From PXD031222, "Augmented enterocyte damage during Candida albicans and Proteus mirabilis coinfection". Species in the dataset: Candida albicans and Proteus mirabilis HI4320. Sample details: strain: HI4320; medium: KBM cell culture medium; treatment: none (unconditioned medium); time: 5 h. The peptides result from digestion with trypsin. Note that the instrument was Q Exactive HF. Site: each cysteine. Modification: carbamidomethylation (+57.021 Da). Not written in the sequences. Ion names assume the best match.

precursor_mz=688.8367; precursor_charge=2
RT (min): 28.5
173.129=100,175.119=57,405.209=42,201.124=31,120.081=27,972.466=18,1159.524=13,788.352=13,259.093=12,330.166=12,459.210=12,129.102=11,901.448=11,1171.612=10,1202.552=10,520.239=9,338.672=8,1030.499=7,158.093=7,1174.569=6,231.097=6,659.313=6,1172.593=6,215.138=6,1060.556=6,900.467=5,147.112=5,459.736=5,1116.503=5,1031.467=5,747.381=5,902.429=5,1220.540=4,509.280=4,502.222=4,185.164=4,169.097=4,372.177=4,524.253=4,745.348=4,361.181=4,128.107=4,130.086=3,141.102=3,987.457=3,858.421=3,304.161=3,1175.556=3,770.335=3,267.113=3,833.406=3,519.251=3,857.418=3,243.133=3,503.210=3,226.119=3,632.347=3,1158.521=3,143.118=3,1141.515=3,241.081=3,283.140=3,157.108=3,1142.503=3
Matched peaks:
157.108: y(1)-H2O
158.093: y(1)-NH3
173.129: a(2)
175.119: y(1)
201.124: b(2)
215.138: internal-IE-CO
231.097: internal-TE
241.081: internal-EE-H2O
243.133: internal-IE
259.093: internal-EE
304.161: y(2)
330.166: b(3)
338.672: y(5)++
372.177: internal-IEE
405.209: y(3)
459.210: b(4)
459.736: y(7)++
502.222: y(4)-H2O
503.210: y(4)-NH3
520.239: y(4)
524.253: y(8)++
659.313: y(5)-NH3
788.352: y(6)-NH3
972.466: b(8)
1159.524: y(9)-NH3
1202.552: b(10)
Sequence: SIEEIERDTER (confidence 99%)
Modifications: none; Calculated mass: 1375.6579 Da; Error: +0.7 ppm; Backbone bonds with an ion: 8 of 10; Precursor neutral mass: 1375.659 Da; Residues the ladder does not order: S1-I2, I5-E6